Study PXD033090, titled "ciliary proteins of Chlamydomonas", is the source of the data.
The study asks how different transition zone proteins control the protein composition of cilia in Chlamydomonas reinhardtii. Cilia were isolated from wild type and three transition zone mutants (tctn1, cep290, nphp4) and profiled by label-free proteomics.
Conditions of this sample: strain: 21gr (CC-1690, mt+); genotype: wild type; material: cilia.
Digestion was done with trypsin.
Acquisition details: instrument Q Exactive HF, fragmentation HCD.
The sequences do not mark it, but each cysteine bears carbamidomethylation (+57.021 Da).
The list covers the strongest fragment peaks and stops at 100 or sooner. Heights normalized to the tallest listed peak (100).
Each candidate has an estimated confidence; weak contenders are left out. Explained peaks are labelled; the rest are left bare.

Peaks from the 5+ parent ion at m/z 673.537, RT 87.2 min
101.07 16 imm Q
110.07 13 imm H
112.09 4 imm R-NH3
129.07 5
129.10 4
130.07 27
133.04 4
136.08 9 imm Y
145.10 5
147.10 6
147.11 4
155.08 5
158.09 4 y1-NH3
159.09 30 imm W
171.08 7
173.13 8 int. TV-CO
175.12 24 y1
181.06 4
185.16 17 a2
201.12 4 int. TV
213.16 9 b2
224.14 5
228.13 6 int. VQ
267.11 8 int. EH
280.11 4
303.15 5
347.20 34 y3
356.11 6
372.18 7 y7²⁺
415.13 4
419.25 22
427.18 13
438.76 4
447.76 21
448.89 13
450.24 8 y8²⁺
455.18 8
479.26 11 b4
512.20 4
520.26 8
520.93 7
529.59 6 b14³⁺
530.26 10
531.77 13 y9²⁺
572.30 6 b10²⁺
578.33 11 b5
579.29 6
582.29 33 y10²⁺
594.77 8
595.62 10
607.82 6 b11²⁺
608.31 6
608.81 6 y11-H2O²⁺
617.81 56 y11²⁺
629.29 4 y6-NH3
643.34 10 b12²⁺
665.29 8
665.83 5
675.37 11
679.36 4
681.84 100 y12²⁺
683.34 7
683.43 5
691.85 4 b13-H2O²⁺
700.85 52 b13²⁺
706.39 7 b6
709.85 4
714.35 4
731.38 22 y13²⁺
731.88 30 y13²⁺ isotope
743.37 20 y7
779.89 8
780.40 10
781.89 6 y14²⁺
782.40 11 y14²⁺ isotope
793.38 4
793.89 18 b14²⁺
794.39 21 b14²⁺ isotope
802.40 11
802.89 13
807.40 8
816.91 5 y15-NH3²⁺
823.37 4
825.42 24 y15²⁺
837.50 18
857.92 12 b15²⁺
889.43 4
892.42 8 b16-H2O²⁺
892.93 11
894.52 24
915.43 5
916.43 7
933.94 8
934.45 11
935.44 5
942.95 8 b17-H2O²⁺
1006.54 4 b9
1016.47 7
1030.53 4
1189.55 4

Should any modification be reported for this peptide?
No, none to report.

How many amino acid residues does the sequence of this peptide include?
Length: 30 residues.

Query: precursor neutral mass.
Multiplying (m/z − 1.00728) by 5 gives a neutral mass of 3362.649 Da.

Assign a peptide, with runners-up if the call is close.
VIEHVQAQTHAADWQSTVQATYRPPSDATR
Estimated confidence: near certain
Next best: none found

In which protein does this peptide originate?
Uncharacterized protein (CHLRE_02g095149v5, A0A2K3E1X6), residues 70 to 99.

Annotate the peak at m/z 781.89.
Peak m/z 781.89 -> y14²⁺: the last 14 residues (TVQATYRPPSDATR), charge 2+.